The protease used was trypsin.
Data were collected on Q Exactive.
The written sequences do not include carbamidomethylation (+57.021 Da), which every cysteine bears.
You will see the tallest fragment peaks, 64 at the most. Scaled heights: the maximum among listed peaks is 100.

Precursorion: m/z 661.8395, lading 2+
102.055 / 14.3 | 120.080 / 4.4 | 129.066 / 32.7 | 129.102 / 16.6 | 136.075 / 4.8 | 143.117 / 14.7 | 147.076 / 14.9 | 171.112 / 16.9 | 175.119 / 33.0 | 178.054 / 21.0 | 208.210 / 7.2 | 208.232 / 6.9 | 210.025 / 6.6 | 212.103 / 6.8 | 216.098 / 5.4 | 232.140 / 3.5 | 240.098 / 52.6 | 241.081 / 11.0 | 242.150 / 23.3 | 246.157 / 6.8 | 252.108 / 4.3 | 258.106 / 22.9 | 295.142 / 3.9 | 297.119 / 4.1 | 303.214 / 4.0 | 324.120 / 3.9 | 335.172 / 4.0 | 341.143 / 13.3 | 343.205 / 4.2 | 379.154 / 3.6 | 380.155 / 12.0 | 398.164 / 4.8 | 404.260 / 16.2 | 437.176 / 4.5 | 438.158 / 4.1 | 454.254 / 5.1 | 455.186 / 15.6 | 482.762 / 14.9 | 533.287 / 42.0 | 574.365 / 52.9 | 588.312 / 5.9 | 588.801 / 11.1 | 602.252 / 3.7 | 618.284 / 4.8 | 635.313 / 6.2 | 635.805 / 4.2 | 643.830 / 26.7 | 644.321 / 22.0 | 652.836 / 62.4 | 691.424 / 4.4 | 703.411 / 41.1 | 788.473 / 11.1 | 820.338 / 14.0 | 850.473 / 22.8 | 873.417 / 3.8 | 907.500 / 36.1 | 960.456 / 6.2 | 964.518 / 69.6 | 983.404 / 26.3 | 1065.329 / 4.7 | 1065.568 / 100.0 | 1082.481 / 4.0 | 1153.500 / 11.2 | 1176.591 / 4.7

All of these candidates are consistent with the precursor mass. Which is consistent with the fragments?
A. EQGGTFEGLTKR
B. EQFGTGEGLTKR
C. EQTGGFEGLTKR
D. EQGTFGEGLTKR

EQTGGFEGLTKR, labeled C. Count of matched b and y ions: 9 for A, 8 for B, 13 for C and 10 for D.

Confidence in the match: near certain
Peaks accounted for: 175.119 y1 +R, 303.214 y2 +K, 404.260 y3 +T, 574.365 y5 +GL, 703.411 y6 +E, 850.473 y7 +F, 907.500 y8 +G, 454.254 y8++, 964.518 y9 +G, 482.762 y9++, 1065.568 y10 +T, 533.287 y10++, 258.106 b2 +EQ, 343.205 y6-H2O++, 1176.591 y11-NH3, 588.312 y11-H2O++, 588.801 y11-NH3++, 240.098 b2-H2O, 241.081 b2-NH3, 341.143 b3-H2O, 398.164 b4-H2O, 455.186 b5-H2O, 602.252 b6-H2O, 102.055 a1, 652.836 precursor-H2O++, 216.098 internal TGG, 120.080 F immonium
Probably co-isolated: AVAVYSDADADAR, charge 2, m/z 662.31; its peaks: 171.112 b2, 242.150 b3, 246.157 y2, 618.284 y6, 820.338 y8, 983.404 y9